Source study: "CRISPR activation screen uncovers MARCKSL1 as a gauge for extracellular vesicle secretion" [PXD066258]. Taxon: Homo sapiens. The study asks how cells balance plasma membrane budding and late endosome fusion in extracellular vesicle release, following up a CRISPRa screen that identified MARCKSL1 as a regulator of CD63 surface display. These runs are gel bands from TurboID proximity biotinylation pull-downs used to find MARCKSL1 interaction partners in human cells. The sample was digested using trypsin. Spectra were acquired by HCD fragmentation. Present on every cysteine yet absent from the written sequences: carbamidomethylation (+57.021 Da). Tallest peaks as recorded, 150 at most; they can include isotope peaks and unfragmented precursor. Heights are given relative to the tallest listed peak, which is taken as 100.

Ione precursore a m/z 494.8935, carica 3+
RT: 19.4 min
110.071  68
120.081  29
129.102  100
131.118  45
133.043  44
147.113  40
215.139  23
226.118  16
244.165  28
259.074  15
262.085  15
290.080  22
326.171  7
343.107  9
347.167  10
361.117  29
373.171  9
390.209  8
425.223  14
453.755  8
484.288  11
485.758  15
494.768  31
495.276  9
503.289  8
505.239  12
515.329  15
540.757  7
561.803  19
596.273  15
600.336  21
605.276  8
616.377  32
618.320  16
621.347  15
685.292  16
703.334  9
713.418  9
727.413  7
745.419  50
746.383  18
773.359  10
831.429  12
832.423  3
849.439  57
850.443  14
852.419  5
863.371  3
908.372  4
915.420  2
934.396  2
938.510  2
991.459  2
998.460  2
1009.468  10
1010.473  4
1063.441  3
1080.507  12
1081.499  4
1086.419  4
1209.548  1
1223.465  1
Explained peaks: imm. H = 110.071, y1-H2O = 129.102, imm. C(cam) = 133.043, y1 = 147.113, internal-CEA-H2O = 343.107, internal-CEA = 361.117, y7(2+) = 425.223, y4 = 484.288, y8(2+) = 505.239, y9(2+) = 540.757, y10-H2O(2+) = 596.273, y10(2+) = 605.276, y5 = 621.347, y11(2+) = 685.292, internal-PMHSLH = 703.334, y7-H2O = 831.429, y7 = 849.439, y7 isotope = 850.443, y8-H2O = 991.459, y8 = 1009.468, y8 isotope = 1010.473, y9 = 1080.507, b9 = 1086.419, y10 = 1209.548
Call: LCEACPMHSLHK
Assignment confidence: 0.99
PTMs: only the fixed ones
Elemental formula: C61H99N19O18S3
Theoretical neutral mass: 1481.6578 Da
Explained intensity: 50%
Bond coverage: 9 of 11
Protein: TBC1 domain family member 4 (TBC1D4, O60343)
Location: 452-463
Precursor neutral mass: 1481.659 Da
Residues the ladder does not order: P6-M7, L10-H11